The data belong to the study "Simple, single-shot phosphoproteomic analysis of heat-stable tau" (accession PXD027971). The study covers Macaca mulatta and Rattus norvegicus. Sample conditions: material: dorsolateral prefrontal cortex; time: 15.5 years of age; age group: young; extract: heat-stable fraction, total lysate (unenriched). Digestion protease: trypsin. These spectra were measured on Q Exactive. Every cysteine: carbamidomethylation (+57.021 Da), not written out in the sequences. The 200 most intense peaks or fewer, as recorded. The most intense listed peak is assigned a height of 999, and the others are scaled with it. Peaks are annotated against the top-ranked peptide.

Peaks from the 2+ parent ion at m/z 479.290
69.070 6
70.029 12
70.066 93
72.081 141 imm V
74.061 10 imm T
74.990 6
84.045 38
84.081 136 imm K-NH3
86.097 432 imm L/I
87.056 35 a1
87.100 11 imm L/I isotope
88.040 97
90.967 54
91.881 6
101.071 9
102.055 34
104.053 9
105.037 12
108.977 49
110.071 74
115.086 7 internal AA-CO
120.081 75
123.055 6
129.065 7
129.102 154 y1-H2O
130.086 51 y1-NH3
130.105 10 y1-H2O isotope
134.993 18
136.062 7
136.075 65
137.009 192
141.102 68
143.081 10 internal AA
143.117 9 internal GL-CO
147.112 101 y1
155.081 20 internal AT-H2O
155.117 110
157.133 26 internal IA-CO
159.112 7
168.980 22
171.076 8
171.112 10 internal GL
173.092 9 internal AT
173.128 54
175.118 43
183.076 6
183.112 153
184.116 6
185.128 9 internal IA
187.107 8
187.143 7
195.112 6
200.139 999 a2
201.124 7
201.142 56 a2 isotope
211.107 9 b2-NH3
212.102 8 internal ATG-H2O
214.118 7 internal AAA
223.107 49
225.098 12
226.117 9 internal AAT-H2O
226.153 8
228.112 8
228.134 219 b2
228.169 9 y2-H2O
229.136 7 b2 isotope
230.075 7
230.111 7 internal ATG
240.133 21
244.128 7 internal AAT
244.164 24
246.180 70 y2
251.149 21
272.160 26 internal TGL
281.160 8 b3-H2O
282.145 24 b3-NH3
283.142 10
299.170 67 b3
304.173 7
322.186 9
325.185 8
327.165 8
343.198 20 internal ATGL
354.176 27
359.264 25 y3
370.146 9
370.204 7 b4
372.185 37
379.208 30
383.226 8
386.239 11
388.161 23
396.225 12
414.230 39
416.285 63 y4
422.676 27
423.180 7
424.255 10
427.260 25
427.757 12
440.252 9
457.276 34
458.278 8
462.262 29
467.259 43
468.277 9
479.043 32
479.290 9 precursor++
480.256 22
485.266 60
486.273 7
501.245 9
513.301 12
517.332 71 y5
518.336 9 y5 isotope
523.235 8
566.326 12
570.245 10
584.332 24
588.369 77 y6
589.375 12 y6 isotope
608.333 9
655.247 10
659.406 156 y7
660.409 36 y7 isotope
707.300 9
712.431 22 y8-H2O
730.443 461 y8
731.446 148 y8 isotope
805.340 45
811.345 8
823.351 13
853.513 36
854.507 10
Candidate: NIAAATGLVK (0.99)
Calculated mass: 956.5655 Da | Explained intensity: 62% | Cleavages seen: 8 of 9 | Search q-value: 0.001 | Observed mass: 956.565 Da | Peptide ends: one end was not made by the enzyme